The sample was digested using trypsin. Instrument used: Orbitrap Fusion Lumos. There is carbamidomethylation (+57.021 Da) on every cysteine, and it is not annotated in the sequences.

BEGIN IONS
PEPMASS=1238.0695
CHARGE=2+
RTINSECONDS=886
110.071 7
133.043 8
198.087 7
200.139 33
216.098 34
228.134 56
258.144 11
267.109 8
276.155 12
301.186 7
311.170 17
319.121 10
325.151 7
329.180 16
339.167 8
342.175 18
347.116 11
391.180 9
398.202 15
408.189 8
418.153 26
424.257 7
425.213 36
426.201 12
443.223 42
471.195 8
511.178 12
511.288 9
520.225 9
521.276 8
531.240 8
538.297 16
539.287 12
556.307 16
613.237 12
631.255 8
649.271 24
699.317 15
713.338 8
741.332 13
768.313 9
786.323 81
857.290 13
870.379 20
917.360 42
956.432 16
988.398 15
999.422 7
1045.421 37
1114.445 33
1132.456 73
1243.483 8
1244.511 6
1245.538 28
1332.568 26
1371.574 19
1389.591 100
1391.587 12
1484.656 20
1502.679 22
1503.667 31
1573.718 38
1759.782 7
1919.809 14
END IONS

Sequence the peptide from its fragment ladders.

Precursor record: m/z 1238.0695 | charge 2+ | neutral mass 2474.124 Da.

With water plus a proton (19.018) as the starting point, the y ladder from the C-terminus reads:
y2 276.155: +257.137 = a gap that may be E + K, or R + T (this step gives no order)
y3 391.180: +115.025 = D
y4 520.225: +129.045 = E
y5 649.271: +129.046 = E
y6 786.323: +137.052 = H
y7 917.360: +131.037 = M
y8 988.398: +71.038 = A
y9 1045.421: +57.023 = G
y10 1132.456: +87.035 = S
y11 1245.538: +113.082 = L/I
y12 1332.568: +87.030 = S
y13 1389.591: +57.023 = G
y14 1502.679: +113.088 = L/I
y15 1573.718: +71.039 = A
y16 1759.782: +186.064 = W
y17 1919.809: +160.027 = C(+57.02)
MH+ exceeds the last y ion by 555.32, corresponding to a stretch of undetermined residues

The b series is read from the N-terminus and starts from a proton (1.007):
b2 228.134: +227.127 = a gap that may be A + R, or L/I + N, or Q + V (this step gives no order)
b3 342.175: +114.041 = N
b4 443.223: +101.048 = T
b5 556.307: +113.084 = L/I

These steps get as far as {227.127}NTLCWALGSLSGAMHEED{257.137}, leaving the gaps open. Any L could be I.

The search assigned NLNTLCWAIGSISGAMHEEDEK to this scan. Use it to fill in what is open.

The gap of 227.127 is NL, calculated 227.127.
The gap of 257.137 is EK, calculated 257.138.
The whole peptide comes to 2474.121 Da, against 2474.124 measured.

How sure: 0.99
Assignments: 1389.591 y13, 786.323 y6, 1132.456 y10, 228.134 b2, 917.360 y7, 443.223 b4, 1573.718 y15, 1045.421 y9, 425.213 b4-H2O, 216.098 internal-NT, 1114.445 y10-H2O, 200.139 a2, 1245.538 y11, 1332.568 y12, 418.153 internal-CWA, 649.271 y5, 1502.679 y14, 1484.656 y14-H2O, 1371.574 y13-H2O, 342.175 b3, 311.170 internal-LNT-H2O, 556.307 b5, 538.297 b5-H2O, 329.180 internal-LNT, 956.432 b8-NH3, 699.317 b6-NH3, 988.398 y8, 1919.809 y17, 276.155 y2, 426.201 b4-NH3, 511.178 internal-HEED, 539.287 b5-NH3, 258.144 y2-H2O, 347.116 internal-CW, 319.121 internal-CW-CO, 391.180 y3, 768.313 y6-H2O, 520.225 y4, 631.255 y5-H2O, 267.109 internal-HE, 531.240 internal-LCWA, 133.043 Imm-C(cam), 1759.782 y16, 325.151 b3-NH3, 198.087 internal-NT-H2O, 110.071 Imm-H